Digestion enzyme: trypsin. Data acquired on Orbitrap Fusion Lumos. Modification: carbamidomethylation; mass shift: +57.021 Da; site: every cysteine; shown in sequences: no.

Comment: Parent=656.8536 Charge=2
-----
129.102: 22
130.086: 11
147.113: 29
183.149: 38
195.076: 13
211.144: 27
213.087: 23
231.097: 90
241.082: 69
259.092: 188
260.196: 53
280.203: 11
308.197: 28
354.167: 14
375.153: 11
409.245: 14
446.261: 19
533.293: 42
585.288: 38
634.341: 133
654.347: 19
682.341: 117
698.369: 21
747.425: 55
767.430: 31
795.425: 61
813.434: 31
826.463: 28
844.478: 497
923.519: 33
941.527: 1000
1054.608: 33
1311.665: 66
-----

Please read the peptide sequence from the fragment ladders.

The precursor's neutral mass is 1311.693 Da, given m/z 656.8536 and charge 2+.

In the y series, reading runs from the C-terminus and begins at water plus a proton (19.018):
y1 147.113: +128.095 = K
y2 260.196: +113.083 = L/I
y 446.261: +186.065 = a gap that fits W, or A + D, or E + G (order open)
y 533.293: +87.032 = S
y 634.341: +101.048 = T
y 747.425: +113.084 = L/I
y 844.478: +97.053 = P
y 941.527: +97.049 = P
y 1054.608: +113.081 = L/I
From the final y ion to the whole peptide (MH+): 258.09 = perhaps E + E

So far the sequence reads [258.09]LPPLTS[186.065]LK, with masses in place of the unread parts. Leu and Ile weigh the same, so both are written L.

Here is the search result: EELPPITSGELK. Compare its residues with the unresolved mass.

- EE: calculated 258.085, observed 258.09
- GE: calculated 186.064, observed 186.065
Its calculated mass is 1311.692 Da, and the precursor gives 1311.693.

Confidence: confident
Annotation:
y1-H2O 129.102
y1-NH3 130.086
y1 147.113
internal-LP-CO 183.149
internal-LP 211.144
a2 231.097
b2-H2O 241.082
b2 259.092
y2 260.196
internal-LPP 308.197
b3-H2O 354.167
internal-TSGE 375.153
internal-PPIT 409.245
y4 446.261
y5 533.293
internal-PITSGE 585.288
y6 634.341
y7 747.425
y8-H2O 826.463
y8 844.478
y9-H2O 923.519
y9 941.527
y10 1054.608